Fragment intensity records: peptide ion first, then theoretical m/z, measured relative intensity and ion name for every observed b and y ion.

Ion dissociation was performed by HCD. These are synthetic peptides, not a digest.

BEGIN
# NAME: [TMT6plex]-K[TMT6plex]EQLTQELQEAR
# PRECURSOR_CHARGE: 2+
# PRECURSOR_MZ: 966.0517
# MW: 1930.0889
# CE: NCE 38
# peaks
658.385(100%) b7++
246.156(91%) y2+
175.119(66%) y1+
616.341(51%) y5+
587.428(50%) b1+
778.956(42%) b9++
593.863(40%) b6++
714.927(34%) b8++
716.471(32%) b2+
844.529(32%) b3+
1215.633(28%) y10+
1344.675(25%) y11+
1315.762(22%) b7+
974.490(21%) y8+
843.477(20%) b10++
503.257(17%) y4+
1058.661(16%) b5+
873.442(15%) y7+
878.996(15%) b11++
1087.574(15%) y9+
745.384(12%) y6+
1186.720(11%) b6+
375.199(10%) y3+
1428.846(10%) b8+
1685.947(10%) b10+
1756.984(9%) b11+
END

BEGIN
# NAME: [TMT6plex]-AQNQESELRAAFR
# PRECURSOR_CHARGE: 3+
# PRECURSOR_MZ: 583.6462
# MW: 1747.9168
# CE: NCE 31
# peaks
367.227(100%) y6++
475.264(70%) y8++
787.910(50%) b12++
175.119(40%) y1+
800.410(40%) b5+
1016.485(40%) b7+
714.376(30%) b11++
429.266(20%) b2+
464.262(20%) y4+
543.309(20%) b3+
671.367(20%) b4+
724.866(20%) y12++
301.207(10%) b1+
643.339(10%) b9++
END

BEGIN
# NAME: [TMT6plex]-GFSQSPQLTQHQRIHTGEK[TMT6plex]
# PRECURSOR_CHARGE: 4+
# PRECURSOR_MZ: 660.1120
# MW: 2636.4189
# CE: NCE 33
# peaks
736.383(100%) b5+
782.431(97%) y11++
667.878(67%) y9++
649.351(57%) b4+
634.688(50%) y14+++
838.973(50%) y12++
951.529(37%) y14++
663.387(33%) y4+
731.907(30%) y10++
961.494(30%) b7+
599.349(27%) y8++
562.340(23%) y3+
903.003(23%) y13++
376.276(17%) y1+
521.292(17%) b3+
659.020(17%) b15+++
559.651(13%) y12+++
663.699(13%) y15+++
800.446(13%) y5+
434.260(10%) b2+
445.588(10%) y9+++
521.957(10%) y11+++
735.396(10%) y17+++
488.274(7%) y10+++
535.319(7%) y7++
575.639(7%) b13+++
919.497(7%) b14++
1074.578(7%) b8+
1102.590(7%) y17++
END

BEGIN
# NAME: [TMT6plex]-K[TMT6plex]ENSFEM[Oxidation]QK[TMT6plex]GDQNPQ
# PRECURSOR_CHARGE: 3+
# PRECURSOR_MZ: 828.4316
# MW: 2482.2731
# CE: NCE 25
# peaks
244.129(100%) y2+
1120.583(39%) b13++
597.332(11%) b6++
358.172(10%) y3+
999.532(10%) b11++
1063.561(8%) b12++
913.508(7%) b9++
147.076(5%) y1+
358.739(5%) b2++
486.231(5%) y4+
532.811(5%) b5++
670.850(5%) b7++
734.879(4%) b8++
459.276(3%) b4++
415.760(2%) b3++
658.279(2%) y6+
1015.537(2%) y7+
294.218(1%) b1++
645.819(1%) y9++
942.019(1%) b10++
END

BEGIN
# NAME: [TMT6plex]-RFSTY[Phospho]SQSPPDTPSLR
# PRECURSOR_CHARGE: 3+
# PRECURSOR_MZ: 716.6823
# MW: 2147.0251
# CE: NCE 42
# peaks
573.336(100%) y5+
785.415(46%) y7+
175.119(38%) y1+
472.288(31%) y4+
441.738(24%) y8++
882.468(24%) y8+
361.213(23%) b4++
482.728(18%) b5++
526.244(17%) b6++
590.273(17%) b7++
688.362(17%) y6+
386.271(16%) b1+
393.211(15%) y7++
310.690(8%) b3++
969.500(8%) y9+
193.639(7%) b1++
288.203(5%) y2+
375.235(4%) y3+
533.340(4%) b2+
633.789(4%) b8++
721.419(3%) b4+
1051.481(3%) b6+
1179.540(3%) b7+
236.648(2%) y4++
267.173(2%) b2++
620.372(2%) b3+
682.316(2%) b9++
964.449(2%) b5+
788.356(1%) b11++
1184.591(1%) y11+
1266.572(1%) b8+
END

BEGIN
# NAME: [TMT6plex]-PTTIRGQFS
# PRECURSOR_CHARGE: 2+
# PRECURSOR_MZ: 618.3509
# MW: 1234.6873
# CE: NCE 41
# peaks
529.318(100%) b3+
642.402(50%) b4+
428.271(33%) b2+
855.525(26%) b6+
909.479(23%) y8+
399.755(19%) b5++
253.118(17%) y2+
808.431(17%) y7+
492.295(15%) b7++
707.383(14%) y6+
594.299(12%) y5+
565.830(8%) b8++
106.050(5%) y1+
327.223(3%) b1+
END

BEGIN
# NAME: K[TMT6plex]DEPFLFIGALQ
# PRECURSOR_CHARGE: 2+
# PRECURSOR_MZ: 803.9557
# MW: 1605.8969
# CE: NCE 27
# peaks
674.379(100%) b10++
638.861(86%) b9++
147.076(85%) y1+
260.160(85%) y2+
553.808(75%) b7++
610.350(50%) b8++
1219.692(41%) b8+
959.540(35%) b6+
480.274(28%) b6++
501.303(23%) y5+
1106.608(23%) b7+
846.456(21%) b5+
1347.751(19%) b10+
388.219(18%) y4+
730.921(17%) b11++
602.335(13%) b3+
648.372(12%) y6+
331.198(9%) y3+
END

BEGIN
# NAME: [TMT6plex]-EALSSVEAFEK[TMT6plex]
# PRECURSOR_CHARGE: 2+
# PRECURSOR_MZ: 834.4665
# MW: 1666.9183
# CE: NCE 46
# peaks
359.213(100%) b1+
430.250(82%) b2+
543.334(39%) b3+
630.366(33%) b4+
717.398(29%) b5+
376.276(27%) y1+
945.509(15%) b7+
505.318(12%) y2+
816.466(9%) b6+
652.387(8%) y3+
723.424(8%) y4+
852.466(4%) y5+
1016.546(4%) b8+
951.535(1%) y6+
END